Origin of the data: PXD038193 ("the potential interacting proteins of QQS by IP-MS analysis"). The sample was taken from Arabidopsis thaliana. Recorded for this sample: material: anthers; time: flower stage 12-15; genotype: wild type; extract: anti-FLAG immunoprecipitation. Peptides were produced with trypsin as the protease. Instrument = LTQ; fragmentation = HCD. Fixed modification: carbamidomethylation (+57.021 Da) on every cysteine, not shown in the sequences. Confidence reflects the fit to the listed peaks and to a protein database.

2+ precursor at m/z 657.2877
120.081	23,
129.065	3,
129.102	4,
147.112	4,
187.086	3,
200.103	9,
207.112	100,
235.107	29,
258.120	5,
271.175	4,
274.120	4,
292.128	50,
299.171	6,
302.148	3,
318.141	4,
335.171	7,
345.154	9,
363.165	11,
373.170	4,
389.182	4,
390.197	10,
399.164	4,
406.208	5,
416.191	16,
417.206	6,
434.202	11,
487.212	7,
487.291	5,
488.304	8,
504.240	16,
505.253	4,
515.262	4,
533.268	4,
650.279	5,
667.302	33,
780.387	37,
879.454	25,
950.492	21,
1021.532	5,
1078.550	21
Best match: DDFTGMELSGNK (low)
Interpreted peaks:
- 147.112: y1
- 129.102: y1-18
- 120.081: imm. F
Probable second peptide in the scan: SFGAAVIYNNEK, charge 2, m/z 656.83; its peaks: b2 235.107, b3 292.128, b4 363.165, y3 390.197, b5 434.202, y4 504.240, b6 533.268, y5 667.302, y6 780.387, y7 879.454, y8 950.492, y9 1021.532, y10 1078.550